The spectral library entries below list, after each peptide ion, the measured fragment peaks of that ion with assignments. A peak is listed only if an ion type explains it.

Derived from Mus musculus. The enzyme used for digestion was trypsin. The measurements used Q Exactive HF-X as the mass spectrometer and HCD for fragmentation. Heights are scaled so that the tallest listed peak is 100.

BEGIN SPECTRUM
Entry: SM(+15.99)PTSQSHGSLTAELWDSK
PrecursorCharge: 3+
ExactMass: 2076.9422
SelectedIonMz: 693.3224
m/e	rel. int.	assignment
147.113	22.2	y1
159.091	12.1	Imm-W
171.076	11.1	b2-CH4SO
234.145	35.4	y2
235.075	35.3	b2
349.170	19.7	y3
535.251	24.8	y4
615.296	10.6	y17^3+
648.337	19.1	y5
672.328	14.1	y12^2+
848.415	16.8	y7
913.443	17.0	y17-H2O^2+
922.444	100.0	y17^2+
949.459	16.7	y8
1206.601	25.1	y11
END SPECTRUM
Confidence: high, 99%

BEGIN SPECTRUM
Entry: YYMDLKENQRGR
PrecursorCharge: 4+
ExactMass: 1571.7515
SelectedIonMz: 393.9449
m/e	rel. int.	assignment
130.086	14.0	y3^3+
136.076	100.0	Imm-Y
175.119	6.0	y1
299.138	12.2	a2
315.676	5.4	y5^2+
334.194	6.4	y8^3+
380.196	16.1	y6^2+
416.215	8.1	y10^3+
444.242	22.9	y7^2+
500.785	19.5	y8^2+
549.784	7.4	y9-NH3^2+
558.299	49.3	y9^2+
623.818	20.9	y10^2+
END SPECTRUM
Confidence: high, 99%

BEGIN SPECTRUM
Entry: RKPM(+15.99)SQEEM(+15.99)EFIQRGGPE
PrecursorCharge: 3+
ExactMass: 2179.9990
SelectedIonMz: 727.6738
m/e	rel. int.	assignment
245.114	41.1	y2
277.085	8.1	internal EM(+15.99)
285.202	17.4	b2
378.705	8.2	y7^2+
437.213	6.9	b7^2+
501.736	21.3	b8^2+
515.256	31.8	y5
529.287	6.9	b4
566.244	8.2	b9-H2O^2+
575.252	20.9	b9^2+
625.302	14.1	y6-H2O
626.289	23.4	y6-NH3
630.766	7.9	b10-H2O^2+
639.776	48.6	b10^2+
643.314	88.0	y6
706.339	32.2	parent-CH4SO^3+
713.315	27.0	b11^2+
721.664	17.2	parent-H2O^3+
744.370	7.0	b6
756.398	100.0	y7
809.425	7.0	b7-CH4SO
873.418	18.2	b7
903.467	83.7	y8
911.920	7.4	b14^2+
938.463	11.1	b8-CH4SO
968.958	26.0	b16^2+
1002.456	19.7	b8
1014.483	9.0	y9-H2O
1032.507	41.5	y9
1179.534	18.5	y10
1308.581	12.7	y11
END SPECTRUM
Confidence: high, 99%

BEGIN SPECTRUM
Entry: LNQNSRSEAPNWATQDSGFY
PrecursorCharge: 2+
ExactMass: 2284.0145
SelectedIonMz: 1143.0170
m/e	rel. int.	assignment
159.091	5.0	Imm-W
212.103	6.6	internal PN
230.113	7.2	internal TQ
242.077	4.1	internal DSG-H2O
244.091	4.3	internal QD
260.086	4.9	internal DSG
292.128	4.8	internal SGF
329.148	8.5	y2
345.140	8.7	internal TQD
398.181	6.4	internal PNW
407.155	8.9	internal DSGF
432.172	3.8	internal TQDS
469.217	6.3	internal APNW
588.225	5.2	y5
699.334	7.0	b12^2+
713.369	9.4	b6
716.286	8.7	y6
734.849	4.6	b13^2+
817.334	10.7	y7
870.364	3.6	y8-H2O
888.379	5.5	y8
901.445	6.1	a8
929.441	50.4	b8
972.484	13.3	a9
983.447	7.6	b9-NH3
1000.479	100.0	b9
1074.458	5.0	y9
1097.536	3.8	b10
1211.576	27.5	b11
1268.525	5.1	y11-NH3
1285.548	18.9	y11
1356.582	4.1	y12
1369.662	16.1	a12
1397.658	33.7	b12
1440.696	16.1	a13
1451.646	4.2	b13-NH3
1468.692	49.6	b13
1541.742	7.0	a14
1552.721	4.2	b14-NH3
1569.745	19.2	b14
1669.800	4.9	a15
1697.795	11.5	b15
1812.822	7.5	b16
END SPECTRUM
Confidence: high, 99%

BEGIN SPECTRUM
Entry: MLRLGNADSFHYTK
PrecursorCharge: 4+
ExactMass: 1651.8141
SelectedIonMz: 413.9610
m/e	rel. int.	assignment
120.081	98.8	Imm-F
129.102	89.4	y1-H2O
130.086	41.1	y1-NH3
136.076	100.0	Imm-Y
147.113	54.6	y1
217.136	24.6	a2
230.150	14.3	y2-H2O
248.161	58.0	y2
274.644	20.5	y4^2+
372.165	13.4	internal SFH
391.695	27.0	y6^2+
411.224	30.2	y3
449.207	16.8	y7^2+
507.928	14.7	y13^3+
508.266	23.2	y13^3+ iso1
548.280	38.5	y4
685.368	11.1	b6
694.336	16.7	b12-H2O^2+
695.352	19.1	y5
782.384	24.3	y6
897.404	17.4	y7
END SPECTRUM
Confidence: high, 99%